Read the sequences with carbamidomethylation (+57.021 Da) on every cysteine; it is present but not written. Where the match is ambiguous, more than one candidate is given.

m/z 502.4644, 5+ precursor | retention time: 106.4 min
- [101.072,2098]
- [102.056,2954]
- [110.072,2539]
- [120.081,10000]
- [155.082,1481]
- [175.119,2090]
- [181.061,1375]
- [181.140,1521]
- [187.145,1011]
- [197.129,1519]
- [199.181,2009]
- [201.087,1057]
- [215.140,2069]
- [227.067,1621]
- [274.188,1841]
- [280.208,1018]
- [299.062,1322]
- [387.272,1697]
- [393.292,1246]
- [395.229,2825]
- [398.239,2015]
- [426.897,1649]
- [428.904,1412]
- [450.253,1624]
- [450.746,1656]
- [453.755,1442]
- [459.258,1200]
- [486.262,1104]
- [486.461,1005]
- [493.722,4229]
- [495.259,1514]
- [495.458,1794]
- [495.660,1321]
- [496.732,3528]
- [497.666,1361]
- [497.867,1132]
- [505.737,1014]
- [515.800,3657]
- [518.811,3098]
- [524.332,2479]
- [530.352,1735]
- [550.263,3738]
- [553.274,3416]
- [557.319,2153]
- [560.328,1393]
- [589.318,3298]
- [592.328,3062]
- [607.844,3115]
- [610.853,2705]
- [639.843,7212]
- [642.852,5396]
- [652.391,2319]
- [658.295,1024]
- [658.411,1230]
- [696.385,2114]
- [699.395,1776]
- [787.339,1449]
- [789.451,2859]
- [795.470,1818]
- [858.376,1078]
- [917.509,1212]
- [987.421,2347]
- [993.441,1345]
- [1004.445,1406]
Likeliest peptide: QDFQREAELLTM(+15.99)LQHQHIVR (0.99)
Theoretical neutral mass: 2507.2703 Da | Mass error: +6.1 ppm | Explained intensity: 59% | Neutral mass: 2507.286 Da
Assigned peaks:
101.072 a1
102.056 immonium E
110.072 immonium H
120.081 immonium F
175.119 y1
187.145 internal LT-CO
197.129 internal LT-H2O
201.087 internal EA
215.140 internal LT
227.067 b2-NH3
274.188 y2
387.272 y3
395.229 y6(2+)
426.897 y10(3+)
450.746 y7-NH3(2+)
459.258 y7(2+)
493.722 b8-H2O(2+)
515.800 y8(2+)
524.332 y4
550.263 b9-H2O(2+)
557.319 y9-CH4SO(2+)
589.318 y9(2+)
607.844 y10-CH4SO(2+)
639.843 y10(2+)
652.391 y5
658.295 b5-NH3
696.385 y11(2+)
787.339 b6-NH3
789.451 y6
858.376 b7-NH3
917.509 y7
987.421 b8-NH3
1004.445 b8

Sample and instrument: The origin of the sample is Homo sapiens. Sample details: strain: SH-SY5Y; material: cells; genotype: tetracycline-inducible TrkA expression, induced; treatment: NGF, unstimulated control (SILAC mix); method: Q Exactive, triple SILAC labelling; extract: TrkA interactome pull-down; silac time points: 0, 5, 10 min. The protein sample was treated with trypsin for digestion. Fragmentation method: HCD.